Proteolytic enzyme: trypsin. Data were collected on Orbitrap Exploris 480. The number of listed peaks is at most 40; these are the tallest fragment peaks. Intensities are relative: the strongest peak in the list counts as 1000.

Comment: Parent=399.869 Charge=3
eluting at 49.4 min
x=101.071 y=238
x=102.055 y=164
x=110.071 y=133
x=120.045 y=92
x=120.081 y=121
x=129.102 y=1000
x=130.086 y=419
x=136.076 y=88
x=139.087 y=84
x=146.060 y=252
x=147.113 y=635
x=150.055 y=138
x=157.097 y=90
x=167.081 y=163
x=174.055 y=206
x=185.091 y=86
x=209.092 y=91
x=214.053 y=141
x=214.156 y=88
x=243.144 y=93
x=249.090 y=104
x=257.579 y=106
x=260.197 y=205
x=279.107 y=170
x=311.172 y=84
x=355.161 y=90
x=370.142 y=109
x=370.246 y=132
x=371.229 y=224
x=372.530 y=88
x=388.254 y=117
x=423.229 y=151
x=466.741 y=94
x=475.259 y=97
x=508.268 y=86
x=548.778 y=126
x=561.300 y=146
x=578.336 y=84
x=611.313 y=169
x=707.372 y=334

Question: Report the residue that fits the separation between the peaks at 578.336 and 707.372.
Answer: A gap of 129.036 fits glutamate (E), residue mass 129.043.

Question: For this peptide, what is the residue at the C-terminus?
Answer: K, that is, lysine.

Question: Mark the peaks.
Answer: 129.102 = y1-H2O, 147.113 = y1, 130.086 = y1-NH3, 707.372 = y5, 101.071 = Q immonium, 371.229 = y3-NH3, 260.197 = y2, 102.055 = E immonium, 561.300 = y4-NH3, 370.246 = y3-H2O, 548.778 = y8++, 388.254 = y3, 249.090 = b2, 475.259 = y7++, 466.741 = y7-NH3++, 185.091 = b2-CH4SO, 578.336 = y4

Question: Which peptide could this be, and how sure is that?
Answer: TM(+15.99)NKEW(+3.99)QLK 90%

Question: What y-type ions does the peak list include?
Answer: y1, y2, y3, y4, y5, y7 and y8.